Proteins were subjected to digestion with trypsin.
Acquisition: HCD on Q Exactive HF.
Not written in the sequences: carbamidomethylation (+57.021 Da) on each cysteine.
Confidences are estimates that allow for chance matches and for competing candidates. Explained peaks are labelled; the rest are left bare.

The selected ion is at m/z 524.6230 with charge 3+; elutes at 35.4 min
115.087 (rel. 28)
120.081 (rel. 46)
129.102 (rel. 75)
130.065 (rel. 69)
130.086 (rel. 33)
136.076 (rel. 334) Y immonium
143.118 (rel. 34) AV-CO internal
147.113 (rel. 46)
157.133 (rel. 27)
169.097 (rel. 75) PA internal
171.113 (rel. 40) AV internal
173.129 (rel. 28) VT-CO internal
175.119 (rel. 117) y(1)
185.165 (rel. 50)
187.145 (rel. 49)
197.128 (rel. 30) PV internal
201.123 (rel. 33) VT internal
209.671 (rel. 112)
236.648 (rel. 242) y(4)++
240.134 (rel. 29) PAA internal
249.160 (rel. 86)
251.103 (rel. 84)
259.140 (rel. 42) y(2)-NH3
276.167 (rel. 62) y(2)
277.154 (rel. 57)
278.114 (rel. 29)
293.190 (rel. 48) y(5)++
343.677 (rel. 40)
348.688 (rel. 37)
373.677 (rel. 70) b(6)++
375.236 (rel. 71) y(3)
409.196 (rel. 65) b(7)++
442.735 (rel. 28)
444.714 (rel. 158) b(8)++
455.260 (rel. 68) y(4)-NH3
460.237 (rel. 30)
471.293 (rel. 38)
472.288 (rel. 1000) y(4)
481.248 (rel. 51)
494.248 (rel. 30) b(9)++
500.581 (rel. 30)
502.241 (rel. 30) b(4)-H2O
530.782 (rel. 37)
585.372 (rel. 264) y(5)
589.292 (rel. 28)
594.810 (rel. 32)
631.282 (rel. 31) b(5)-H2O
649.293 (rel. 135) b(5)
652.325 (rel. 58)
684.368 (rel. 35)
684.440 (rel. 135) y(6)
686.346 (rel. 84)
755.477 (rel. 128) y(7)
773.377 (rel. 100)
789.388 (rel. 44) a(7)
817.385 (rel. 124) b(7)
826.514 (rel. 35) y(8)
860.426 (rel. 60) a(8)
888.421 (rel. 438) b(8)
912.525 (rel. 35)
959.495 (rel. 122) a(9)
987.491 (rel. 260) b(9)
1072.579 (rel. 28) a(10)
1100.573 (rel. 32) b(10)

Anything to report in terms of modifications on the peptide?
Negative.

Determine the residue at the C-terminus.
R = arginine.

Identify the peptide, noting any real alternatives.
EARYEPAAVLPVTR
ID confidence: very strong, 99%

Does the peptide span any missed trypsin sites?
Total missed: 1 (after R3).

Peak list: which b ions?
b5, b6, b7, b8, b9 and b10.

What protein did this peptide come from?
Ssl0242 protein (ssl0242, P74470), residues 9 to 22.